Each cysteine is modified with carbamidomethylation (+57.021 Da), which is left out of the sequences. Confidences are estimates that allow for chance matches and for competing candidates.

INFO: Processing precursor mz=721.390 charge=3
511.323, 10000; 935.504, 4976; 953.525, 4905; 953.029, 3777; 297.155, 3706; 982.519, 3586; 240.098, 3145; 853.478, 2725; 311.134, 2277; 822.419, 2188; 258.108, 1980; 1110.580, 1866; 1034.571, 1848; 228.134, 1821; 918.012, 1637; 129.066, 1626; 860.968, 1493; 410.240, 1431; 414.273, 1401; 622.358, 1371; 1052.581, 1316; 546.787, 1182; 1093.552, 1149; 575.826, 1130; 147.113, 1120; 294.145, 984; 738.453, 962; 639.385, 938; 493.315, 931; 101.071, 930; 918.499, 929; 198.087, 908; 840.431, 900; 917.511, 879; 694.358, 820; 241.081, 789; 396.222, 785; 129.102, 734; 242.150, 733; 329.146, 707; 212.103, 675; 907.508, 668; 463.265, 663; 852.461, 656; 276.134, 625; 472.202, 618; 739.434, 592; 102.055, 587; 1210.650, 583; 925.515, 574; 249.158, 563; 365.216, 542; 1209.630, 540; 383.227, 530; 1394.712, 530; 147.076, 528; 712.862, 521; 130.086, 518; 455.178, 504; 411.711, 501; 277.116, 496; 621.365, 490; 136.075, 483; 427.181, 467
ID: EQAINRAGIVQEDVQPPGLK
Probability: 0.99
Modifications: none
Monoisotopic mass: 2161.1491 Da
Intensity explained: 78%
Organism: Homo sapiens
Observed mass: 2161.148 Da
Residues the ladder does not order: E1-Q2, N5-G8, P17-L19
Interpreted peaks: 101.071: immonium Q, 102.055: a1, 129.066: internal AG, 129.102: y1-H2O, 130.086: y1-NH3, 147.113: y1, 228.134: internal IN, 240.098: b2-H2O, 241.081: b2-NH3, 242.150: internal AGI, 258.108: b2, 311.134: b3-H2O, 329.146: b3, 365.216: internal PPGL, 411.711: b8-H2O^2, 414.273: y4, 472.202: internal VQED, 511.323: y5, 546.787: y10-H2O^2, 622.358: y6-NH3, 639.385: y6, 694.358: b6-H2O, 712.862: b13^2, 738.453: y7, 822.419: b8-H2O, 840.431: b8, 852.461: y16-NH3^2, 853.478: y8, 860.968: y16^2, 917.511: y17^2, 918.012: y17^2 M+1, 925.515: a9, 935.504: b9-H2O, 953.029: y18^2, 953.525: b9, 982.519: y9, 1034.571: b10-H2O, 1052.581: b10, 1093.552: y10-NH3, 1110.580: y10

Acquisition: The origin of the sample is Homo sapiens. Sample conditions: material: colorectal tissue, microdissected cells (FFPE); clinical group: adenoma. Proteolysis was carried out with trypsin. Fragmentation by HCD.